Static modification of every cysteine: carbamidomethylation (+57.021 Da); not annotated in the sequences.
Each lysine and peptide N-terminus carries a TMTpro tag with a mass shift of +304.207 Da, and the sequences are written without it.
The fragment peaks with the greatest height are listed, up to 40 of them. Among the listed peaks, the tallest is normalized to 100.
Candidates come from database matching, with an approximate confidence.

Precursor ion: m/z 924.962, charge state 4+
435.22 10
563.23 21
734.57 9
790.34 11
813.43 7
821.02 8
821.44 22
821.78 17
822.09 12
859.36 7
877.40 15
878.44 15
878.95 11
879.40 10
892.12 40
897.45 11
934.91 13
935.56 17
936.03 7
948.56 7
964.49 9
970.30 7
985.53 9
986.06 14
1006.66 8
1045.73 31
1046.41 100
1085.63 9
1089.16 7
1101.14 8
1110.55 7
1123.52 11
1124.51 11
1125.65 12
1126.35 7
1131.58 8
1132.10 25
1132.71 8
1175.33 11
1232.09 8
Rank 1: LKEAQNTCAMLTTFNEIDMSNIQEMR
Probability: 0.90
Molecular formula: C143[13C]14H260N38[15N]4O51S4
Protein: Dihydrolipoyllysine-residue succinyltransferase component of 2-oxoglutarate dehydrogenase complex, mitochondrial (DLST, P36957)
Taxon: Homo sapiens
Order not fixed by the main ion series: L1-A9, T13-I17, D18-M19, N21-I22, E24-R26
Assignments:
- 435.22: y3
- 563.23: y4
- 790.34: y6
- 813.43: b9(2+)
- 859.36: y7-H2O
- 877.40: y7
- 878.44: b10(2+)
- 934.91: b11(2+)
- 985.53: b12(2+)
- 1123.52: y9

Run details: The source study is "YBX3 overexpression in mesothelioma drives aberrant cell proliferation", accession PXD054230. The sample originates from Homo sapiens. The study examines changes in RNA-binding proteins in malignant pleural mesothelioma using orthogonal organic phase separation (OOPS). Interfaces (RNA-bound proteins) and inputs (total proteome) of three patient-derived mesothelioma cell lines and healthy primary control cells grown under standard conditions were TMT-multiplexed and analysed, with each deposited result covering all cell lines. Experimental condition: material: cultured cells; mixed conditions: mesothelioma patient-derived cell lines 7T, 8T, 13T and healthy primary control cells. Enzyme used for proteolysis: trypsin. Spectra were acquired by CID fragmentation; the instrument was Orbitrap Fusion Lumos. Fragment m/z values are accurate only to about 0.5.